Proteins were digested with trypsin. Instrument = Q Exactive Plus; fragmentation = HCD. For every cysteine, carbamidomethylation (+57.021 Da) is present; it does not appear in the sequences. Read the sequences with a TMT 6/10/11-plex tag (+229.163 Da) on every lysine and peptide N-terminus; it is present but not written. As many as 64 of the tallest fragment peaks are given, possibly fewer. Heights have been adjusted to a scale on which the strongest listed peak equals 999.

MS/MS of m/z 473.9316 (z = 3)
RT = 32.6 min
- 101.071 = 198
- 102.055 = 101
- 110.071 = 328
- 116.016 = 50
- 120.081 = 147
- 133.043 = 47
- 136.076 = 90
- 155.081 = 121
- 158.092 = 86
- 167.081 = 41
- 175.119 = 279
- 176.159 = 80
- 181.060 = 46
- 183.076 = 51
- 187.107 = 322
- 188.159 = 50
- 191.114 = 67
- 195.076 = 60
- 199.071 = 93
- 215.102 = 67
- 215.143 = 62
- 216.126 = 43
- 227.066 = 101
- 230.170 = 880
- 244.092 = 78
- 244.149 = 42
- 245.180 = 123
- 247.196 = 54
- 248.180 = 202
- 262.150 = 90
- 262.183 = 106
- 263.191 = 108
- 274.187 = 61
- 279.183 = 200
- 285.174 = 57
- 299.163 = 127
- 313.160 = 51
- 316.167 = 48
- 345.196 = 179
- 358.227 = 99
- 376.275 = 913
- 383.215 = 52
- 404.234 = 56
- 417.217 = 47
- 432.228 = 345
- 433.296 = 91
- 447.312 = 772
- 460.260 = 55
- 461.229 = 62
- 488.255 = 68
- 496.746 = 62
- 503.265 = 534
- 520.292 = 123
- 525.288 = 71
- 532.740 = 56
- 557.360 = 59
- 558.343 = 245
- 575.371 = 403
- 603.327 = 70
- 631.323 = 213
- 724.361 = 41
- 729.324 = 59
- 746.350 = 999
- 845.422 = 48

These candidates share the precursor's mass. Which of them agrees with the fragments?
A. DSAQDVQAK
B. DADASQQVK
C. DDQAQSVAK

A, i.e. DSAQDVQAK. How many b and y ions does each candidate match? 9 for A, 2 for B and 3 for C.

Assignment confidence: 0.99
Matched peaks:
101.071  imm(Q)
187.107  internal DV-CO
215.102  internal DV
230.170  cleaved tag
244.092  internal QD
345.196  b1
376.275  y1
404.234  a2
432.228  b2
447.312  y2
503.265  b3
557.360  y3-H2O
558.343  y3-NH3
575.371  y3
603.327  a4
631.323  b4
729.324  b5-NH3
746.350  b5
845.422  b6